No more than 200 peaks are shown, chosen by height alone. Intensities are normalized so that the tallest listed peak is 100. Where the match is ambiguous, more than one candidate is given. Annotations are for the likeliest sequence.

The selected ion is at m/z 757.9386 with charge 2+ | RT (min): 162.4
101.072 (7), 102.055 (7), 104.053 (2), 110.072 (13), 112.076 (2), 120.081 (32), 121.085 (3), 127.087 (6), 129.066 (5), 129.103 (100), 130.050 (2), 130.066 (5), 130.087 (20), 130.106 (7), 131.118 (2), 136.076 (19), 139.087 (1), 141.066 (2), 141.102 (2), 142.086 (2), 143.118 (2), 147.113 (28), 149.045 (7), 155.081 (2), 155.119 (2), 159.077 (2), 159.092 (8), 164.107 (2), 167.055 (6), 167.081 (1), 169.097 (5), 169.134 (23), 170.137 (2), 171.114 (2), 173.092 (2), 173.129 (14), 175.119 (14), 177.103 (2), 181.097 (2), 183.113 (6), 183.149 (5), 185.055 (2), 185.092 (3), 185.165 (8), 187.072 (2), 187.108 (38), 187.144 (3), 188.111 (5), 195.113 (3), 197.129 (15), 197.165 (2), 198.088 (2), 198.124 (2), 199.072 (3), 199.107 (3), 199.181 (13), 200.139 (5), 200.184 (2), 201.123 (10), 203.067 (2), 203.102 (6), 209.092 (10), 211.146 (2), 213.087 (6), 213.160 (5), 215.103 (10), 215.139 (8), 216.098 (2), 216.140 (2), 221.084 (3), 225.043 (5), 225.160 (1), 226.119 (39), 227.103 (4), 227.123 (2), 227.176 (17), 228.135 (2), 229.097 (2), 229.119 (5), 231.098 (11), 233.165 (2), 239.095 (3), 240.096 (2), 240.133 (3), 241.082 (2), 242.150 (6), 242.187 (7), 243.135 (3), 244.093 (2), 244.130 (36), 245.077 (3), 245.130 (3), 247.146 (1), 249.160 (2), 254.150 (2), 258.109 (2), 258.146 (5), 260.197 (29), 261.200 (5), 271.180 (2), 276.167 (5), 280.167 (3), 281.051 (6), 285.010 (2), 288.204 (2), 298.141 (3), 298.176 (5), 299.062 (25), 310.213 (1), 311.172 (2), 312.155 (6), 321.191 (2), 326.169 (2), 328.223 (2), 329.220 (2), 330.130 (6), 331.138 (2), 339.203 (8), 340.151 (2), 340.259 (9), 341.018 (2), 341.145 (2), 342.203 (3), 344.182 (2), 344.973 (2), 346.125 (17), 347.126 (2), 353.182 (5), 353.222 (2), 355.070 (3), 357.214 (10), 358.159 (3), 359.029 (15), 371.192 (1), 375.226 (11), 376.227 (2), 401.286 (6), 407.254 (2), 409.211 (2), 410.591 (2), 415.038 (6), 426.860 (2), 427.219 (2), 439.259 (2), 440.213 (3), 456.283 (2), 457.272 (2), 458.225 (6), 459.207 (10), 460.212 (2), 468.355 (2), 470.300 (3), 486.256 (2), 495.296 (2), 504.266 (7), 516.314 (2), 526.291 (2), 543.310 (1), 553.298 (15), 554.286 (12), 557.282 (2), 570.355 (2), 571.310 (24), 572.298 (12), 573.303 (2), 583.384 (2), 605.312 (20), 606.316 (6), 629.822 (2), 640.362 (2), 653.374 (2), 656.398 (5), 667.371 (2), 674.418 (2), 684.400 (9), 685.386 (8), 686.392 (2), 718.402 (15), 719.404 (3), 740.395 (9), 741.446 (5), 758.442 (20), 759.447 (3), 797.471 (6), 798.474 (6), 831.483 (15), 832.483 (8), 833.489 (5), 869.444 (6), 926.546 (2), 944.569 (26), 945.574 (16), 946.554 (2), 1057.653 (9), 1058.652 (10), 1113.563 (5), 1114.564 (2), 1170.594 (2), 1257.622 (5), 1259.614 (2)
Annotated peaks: 147.113 = y1 +K | 260.197 = y2 +L | 375.226 = y3 +D | 504.266 = y4 +E | 605.312 = y5 +T | 718.402 = y6 +I | 831.483 = y7 +L | 944.569 = y8 +L | 1057.653 = y9 +I | 215.103 = b2 +DV | 330.130 = b3 +D | 458.225 = b4 +K | 571.310 = b5 +I | 684.400 = b6 +L | 797.471 = b7 +L | 129.103 = y1-H2O | 130.087 = y1-NH3 | 242.187 = y2-H2O | 357.214 = y3-H2O | 486.256 = y4-H2O | 440.213 = b4-H2O | 553.298 = b5-H2O | 554.286 = b5-NH3 | 667.371 = b6-NH3 | 187.108 = a2 | 543.310 = a5 | 656.398 = a6 | 310.213 = LIT-H2O internal | 326.169 = ITE-H2O internal | 328.223 = LIT internal | 340.151 = EDL-H2O internal | 340.259 = ILL internal | 344.182 = ITE internal | 346.125 = TED internal | 358.159 = EDL internal | 456.283 = VDKI internal | 459.207 = ITED internal | 468.355 = KILL internal | 470.300 = DKIL internal | 102.055 = imm. E | 188.111 = a2 isotope | 261.200 = y2 isotope | 347.126 = TED internal isotope | 376.227 = y3 isotope | 460.212 = ITED internal isotope | 606.316 = y5 isotope | 719.404 = y6 isotope | 832.483 = y7 isotope | 833.489 = y7 2nd isotope | 945.574 = y8 isotope | 1058.652 = y9 isotope
Top hit: DVDKILLITEDLK
Match probability: 99%
Other possibilities: nothing close
Modifications: none | Elemental formula: C68H119N15O23 | Precursor error: +1.5 ppm | Matched intensity: 43% | From protein: Peptidyl-prolyl cis-trans isomerase D (PPID, Q08752) | Species: Homo sapiens | Measured neutral mass: 1513.863 Da | Order taken from the database: D1-V2

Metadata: Derived from Homo sapiens. Experimental condition: strain: HUVEC (primary human umbilical vein endothelial cells); material: endothelial cells; treatment: interleukin 1-beta; extract: cytoplasmic fraction; method: Q Exactive, data-dependent acquisition, label-free. Digest: trypsin. Ion dissociation was performed by HCD.